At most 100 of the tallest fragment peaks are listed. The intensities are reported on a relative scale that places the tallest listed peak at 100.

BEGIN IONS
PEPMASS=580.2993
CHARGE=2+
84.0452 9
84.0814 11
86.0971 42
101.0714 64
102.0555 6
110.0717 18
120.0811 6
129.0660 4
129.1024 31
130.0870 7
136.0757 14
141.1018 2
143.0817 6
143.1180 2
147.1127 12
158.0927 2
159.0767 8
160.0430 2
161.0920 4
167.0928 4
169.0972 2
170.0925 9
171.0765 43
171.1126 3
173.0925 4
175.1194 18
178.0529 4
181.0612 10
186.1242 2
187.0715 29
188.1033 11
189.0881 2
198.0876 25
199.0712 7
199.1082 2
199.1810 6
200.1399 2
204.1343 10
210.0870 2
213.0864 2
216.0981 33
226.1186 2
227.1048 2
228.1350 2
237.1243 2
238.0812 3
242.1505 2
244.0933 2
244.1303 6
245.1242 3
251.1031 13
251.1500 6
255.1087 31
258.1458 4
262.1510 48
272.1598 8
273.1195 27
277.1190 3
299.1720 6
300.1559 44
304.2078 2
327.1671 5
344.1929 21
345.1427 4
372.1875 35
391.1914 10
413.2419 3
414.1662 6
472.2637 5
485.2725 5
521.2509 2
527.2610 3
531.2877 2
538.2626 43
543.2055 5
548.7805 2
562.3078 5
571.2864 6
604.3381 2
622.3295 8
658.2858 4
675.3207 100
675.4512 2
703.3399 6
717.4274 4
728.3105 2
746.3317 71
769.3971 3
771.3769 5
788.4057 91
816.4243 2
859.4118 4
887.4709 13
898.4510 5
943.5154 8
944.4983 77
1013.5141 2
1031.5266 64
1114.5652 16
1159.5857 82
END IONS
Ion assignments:
m/z 175.1194: y(1)
m/z 262.1510: y(2)
m/z 391.1914: y(3)
m/z 538.2626: y(4)
m/z 675.3207: y(5)
m/z 788.4057: y(6)
m/z 887.4709: y(7)
m/z 944.4983: y(8)
m/z 1031.5266: y(9)
m/z 129.0660: b(1)
m/z 216.0981: b(2)
m/z 273.1195: b(3)
m/z 372.1875: b(4)
m/z 485.2725: b(5)
m/z 622.3295: b(6)
m/z 769.3971: b(7)
m/z 898.4510: b(8)
m/z 158.0927: y(1)-NH3
m/z 771.3769: y(6)-NH3
m/z 1013.5141: y(9)-H2O
m/z 198.0876: b(2)-H2O
m/z 255.1087: b(3)-H2O
m/z 101.0714: a(1)
m/z 188.1033: a(2)
m/z 245.1242: a(3)
m/z 344.1929: a(4)
m/z 571.2864: parent-H2O²⁺
m/z 1159.5857: parent
m/z 226.1186: internal SGV-H2O
m/z 244.1303: internal SGV
m/z 251.1500: internal LH
m/z 277.1190: internal FE
m/z 527.2610: internal LHFE
m/z 84.0452: immonium E-H2O
m/z 86.0971: immonium L/I
m/z 102.0555: immonium E
m/z 110.0717: immonium H
m/z 120.0811: immonium F
Candidates:
  (+57.02)-ASGVLHFESR 0.85
Mods: carbamidomethylation on the N-terminus
Elemental formula: C50H78N16O16
Theoretical neutral mass: 1158.5782 Da
Precursor mass error: +5.1 ppm
Bonds covered: 9 of 9
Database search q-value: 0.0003
Residues the ladder does not order: none

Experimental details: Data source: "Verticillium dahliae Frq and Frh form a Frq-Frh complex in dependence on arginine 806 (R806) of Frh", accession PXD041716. The sample under study is from Verticillium dahliae JR2. Conditions of this sample: strain: JR2; material: mycelium; medium: simulated xylem medium; time: 2 days; extract: GFP pull-down eluate. The peptides come from proteins digested with trypsin. MS/MS acquired on Q Exactive HF. Processing: isotope clusters collapsed and converted to charge 1; other peaks left as measured.